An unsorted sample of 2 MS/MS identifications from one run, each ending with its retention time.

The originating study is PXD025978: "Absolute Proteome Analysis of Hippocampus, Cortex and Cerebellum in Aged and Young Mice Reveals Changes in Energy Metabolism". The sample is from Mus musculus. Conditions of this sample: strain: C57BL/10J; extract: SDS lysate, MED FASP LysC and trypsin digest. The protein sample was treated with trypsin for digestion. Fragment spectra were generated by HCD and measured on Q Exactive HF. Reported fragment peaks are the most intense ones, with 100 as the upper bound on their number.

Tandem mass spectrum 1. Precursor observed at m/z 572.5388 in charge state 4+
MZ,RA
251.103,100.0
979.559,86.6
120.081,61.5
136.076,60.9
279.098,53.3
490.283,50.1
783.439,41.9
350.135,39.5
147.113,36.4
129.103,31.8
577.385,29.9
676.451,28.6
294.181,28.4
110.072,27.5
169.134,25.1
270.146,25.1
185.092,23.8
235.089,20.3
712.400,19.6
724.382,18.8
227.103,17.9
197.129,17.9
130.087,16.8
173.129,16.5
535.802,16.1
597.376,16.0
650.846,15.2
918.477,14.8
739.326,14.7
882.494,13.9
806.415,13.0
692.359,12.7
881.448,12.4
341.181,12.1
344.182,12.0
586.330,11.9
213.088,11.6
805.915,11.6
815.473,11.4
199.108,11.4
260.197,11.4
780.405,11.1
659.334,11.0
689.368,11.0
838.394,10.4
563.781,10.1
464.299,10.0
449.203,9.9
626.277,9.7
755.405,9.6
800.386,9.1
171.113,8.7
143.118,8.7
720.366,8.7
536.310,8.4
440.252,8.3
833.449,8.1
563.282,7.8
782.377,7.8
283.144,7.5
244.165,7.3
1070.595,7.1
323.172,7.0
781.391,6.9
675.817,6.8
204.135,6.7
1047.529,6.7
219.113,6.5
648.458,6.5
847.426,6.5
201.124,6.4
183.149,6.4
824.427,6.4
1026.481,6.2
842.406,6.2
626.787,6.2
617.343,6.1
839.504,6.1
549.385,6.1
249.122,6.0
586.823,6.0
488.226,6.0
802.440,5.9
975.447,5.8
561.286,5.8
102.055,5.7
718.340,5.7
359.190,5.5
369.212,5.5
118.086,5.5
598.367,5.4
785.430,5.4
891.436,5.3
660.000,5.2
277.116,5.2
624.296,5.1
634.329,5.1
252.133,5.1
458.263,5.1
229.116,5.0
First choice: DPVSRTPALVFEHVN[+0.9840]NTDFK
Assignment confidence: 0.85
Runners-up: DPVSRTPALVFEHVNN[+0.9840]TDFK, probability 0.10
The peaks do not settle the modification site.
Fragment annotation (best match):
  147.11 y1
  294.18 y2
  624.30 y5
  739.33 y6
  838.39 y7
  975.45 y8
  488.23 y8(2+)
  626.28 y10(2+)
  675.82 y11(2+)
  659.33 y17(3+)
  692.36 y18(3+)
  213.09 b2
  824.43 b8
  129.10 y1-H2O
  130.09 y1-NH3
  806.42 b8-H2O
  185.09 a2
  252.13 int. TPA-H2O
  270.15 int. TPA
  102.06 immonium E
  110.07 immonium H
  120.08 immonium F
RT (min): 78.5

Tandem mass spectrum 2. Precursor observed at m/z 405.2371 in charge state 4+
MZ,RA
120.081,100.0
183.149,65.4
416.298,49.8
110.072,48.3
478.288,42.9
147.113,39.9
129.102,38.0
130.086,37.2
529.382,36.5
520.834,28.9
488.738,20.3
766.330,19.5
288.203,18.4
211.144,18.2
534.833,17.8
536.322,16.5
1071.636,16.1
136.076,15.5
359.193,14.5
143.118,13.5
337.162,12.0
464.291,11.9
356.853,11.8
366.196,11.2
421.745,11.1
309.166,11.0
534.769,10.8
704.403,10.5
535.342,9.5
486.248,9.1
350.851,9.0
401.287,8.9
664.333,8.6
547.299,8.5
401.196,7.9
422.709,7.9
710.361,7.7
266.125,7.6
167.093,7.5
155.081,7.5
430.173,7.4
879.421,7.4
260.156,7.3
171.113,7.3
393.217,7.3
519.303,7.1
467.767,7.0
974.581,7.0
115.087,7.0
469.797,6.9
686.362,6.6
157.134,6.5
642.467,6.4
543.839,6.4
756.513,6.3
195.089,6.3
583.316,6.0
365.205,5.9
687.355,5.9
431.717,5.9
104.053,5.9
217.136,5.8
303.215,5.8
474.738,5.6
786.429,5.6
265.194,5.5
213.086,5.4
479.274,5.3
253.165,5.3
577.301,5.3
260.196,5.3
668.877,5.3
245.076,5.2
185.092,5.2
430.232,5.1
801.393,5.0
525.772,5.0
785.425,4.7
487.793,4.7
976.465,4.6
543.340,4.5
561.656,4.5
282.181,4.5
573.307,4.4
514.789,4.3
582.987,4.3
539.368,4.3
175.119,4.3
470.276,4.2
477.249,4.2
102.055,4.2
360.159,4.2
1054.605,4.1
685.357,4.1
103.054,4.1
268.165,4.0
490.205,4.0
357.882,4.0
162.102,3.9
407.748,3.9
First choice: PIAAGHPSMNLLLRK
Assignment confidence: 0.99
Fragment annotation:
  147.11 y1
  303.22 y2
  416.30 y3
  529.38 y4
  265.19 y4(2+)
  642.47 y5
  756.51 y6
  974.58 y8
  487.79 y8(2+)
  1071.64 y9
  536.32 y9(2+)
  357.88 y9(3+)
  668.88 y12(2+)
  704.40 y13(2+)
  211.14 b2
  282.18 b3
  547.30 b6
  366.20 b8(2+)
  431.72 b9(2+)
  976.47 b10
  488.74 b10(2+)
  129.10 y1-H2O
  130.09 y1-NH3
  1054.61 y9-NH3
  422.71 b9-H2O(2+)
  183.15 a2
  519.30 a6
  266.13 int. AGH
  337.16 int. AAGH
  430.17 int. PSMN
  104.05 immonium M
  110.07 immonium H
RT (min): 62.2